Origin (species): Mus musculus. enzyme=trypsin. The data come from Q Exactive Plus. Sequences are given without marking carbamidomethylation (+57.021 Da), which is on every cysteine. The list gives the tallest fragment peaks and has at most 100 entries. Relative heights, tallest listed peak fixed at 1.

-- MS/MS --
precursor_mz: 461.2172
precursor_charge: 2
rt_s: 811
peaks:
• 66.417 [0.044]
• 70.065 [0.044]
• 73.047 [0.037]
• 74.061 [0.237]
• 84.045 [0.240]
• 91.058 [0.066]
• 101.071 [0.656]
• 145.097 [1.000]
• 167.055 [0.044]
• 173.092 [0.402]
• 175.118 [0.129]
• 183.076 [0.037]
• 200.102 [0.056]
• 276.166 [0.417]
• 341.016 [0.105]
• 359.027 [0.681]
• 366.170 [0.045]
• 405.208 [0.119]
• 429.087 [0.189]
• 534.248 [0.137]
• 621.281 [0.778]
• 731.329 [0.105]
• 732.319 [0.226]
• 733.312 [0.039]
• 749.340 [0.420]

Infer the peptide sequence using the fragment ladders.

Charge 2+ and m/z 461.2172 put the neutral mass of the precursor at 920.420 Da.

Take water plus a proton (19.018) as the start and read the y series from the C-terminus:
y1 175.118: +156.100 = R
y2 276.166: +101.048 = T
y3 405.208: +129.042 = E
y4 534.248: +129.040 = E
y5 621.281: +87.033 = S
y6 749.340: +128.059 = Q
From: last y ion; to: whole peptide (MH+); difference: 172.09 = tentatively A + T, order unknown

These singly charged ions give only part of the sequence: [gap 172.09]QSEETR.

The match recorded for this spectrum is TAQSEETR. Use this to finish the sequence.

172.09: TA, 172.085 by calculation
Whole peptide: calculated 920.420 Da, measured 920.420.

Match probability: 0.99
Fragment ions: a1 74.061 | Imm-E-H2O 84.045 | Imm-Q 101.071 | a2 145.097 | b2 173.092 | y1 175.118 | int(AQ) 200.102 | y2 276.166 | y6-H2O^2 366.170 | y3 405.208 | y4 534.248 | y5 621.281 | y6-H2O 731.329 | y6-NH3 732.319 | y6 749.340